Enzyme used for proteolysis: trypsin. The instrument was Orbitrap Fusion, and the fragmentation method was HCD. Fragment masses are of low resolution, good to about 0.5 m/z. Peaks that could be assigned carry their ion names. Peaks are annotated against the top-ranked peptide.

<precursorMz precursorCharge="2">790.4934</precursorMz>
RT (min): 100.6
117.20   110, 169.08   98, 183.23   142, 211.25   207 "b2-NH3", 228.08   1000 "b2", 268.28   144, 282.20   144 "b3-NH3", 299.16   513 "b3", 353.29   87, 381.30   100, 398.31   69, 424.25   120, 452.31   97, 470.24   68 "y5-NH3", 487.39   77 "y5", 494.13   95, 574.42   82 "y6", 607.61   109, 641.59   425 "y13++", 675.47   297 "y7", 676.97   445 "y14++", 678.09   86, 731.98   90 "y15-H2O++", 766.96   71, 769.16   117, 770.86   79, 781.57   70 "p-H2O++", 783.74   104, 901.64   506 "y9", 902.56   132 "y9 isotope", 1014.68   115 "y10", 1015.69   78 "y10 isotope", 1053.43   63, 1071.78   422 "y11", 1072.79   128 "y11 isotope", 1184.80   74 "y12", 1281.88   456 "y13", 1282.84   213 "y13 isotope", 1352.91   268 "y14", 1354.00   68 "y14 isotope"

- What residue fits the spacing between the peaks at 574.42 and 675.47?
  The gap amounts to 101.05; the matching residue is threonine (T) at residue mass 101.05.

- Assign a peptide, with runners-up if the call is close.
  VQAPLGILLTSGLGLK (prob. 0.99)